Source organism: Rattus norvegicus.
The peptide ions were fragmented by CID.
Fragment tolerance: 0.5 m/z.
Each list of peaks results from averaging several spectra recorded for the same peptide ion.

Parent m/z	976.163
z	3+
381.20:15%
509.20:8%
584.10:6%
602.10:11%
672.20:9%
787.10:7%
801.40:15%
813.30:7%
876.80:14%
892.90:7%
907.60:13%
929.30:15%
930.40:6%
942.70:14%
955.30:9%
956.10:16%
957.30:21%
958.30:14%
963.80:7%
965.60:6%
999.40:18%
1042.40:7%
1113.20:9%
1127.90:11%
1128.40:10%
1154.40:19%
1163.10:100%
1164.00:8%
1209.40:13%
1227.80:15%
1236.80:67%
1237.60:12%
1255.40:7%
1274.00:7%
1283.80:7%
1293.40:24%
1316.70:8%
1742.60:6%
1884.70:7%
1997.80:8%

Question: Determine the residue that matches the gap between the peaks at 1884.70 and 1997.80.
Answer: A residue mass of 113.08, that of leucine or isoleucine (L/I), matches the observed gap of 113.10.

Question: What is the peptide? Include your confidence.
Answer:
#1 ELVIFPDLQSLSDSVVAAIQEYQSM(ox)K 0.99

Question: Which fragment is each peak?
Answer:
1163.10: y21^2
1236.80: y22^2
1293.40: y23^2
1154.40: y21-18^2 or y21-17^2
999.40: b19^2
801.40: y6
929.30: y7
381.20: y3
942.70: b18^2
1209.40: b22^2
907.60: b17^2
602.10: b5
1127.90: b21^2
1113.20: y9
672.20: y5
509.20: y4
1997.80: b19
892.90: y16^2
1042.40: y8
813.30: b15-18^2
1274.00: b23^2
1255.40: b11
1884.70: b18
930.40: y7 iso1
1742.60: b16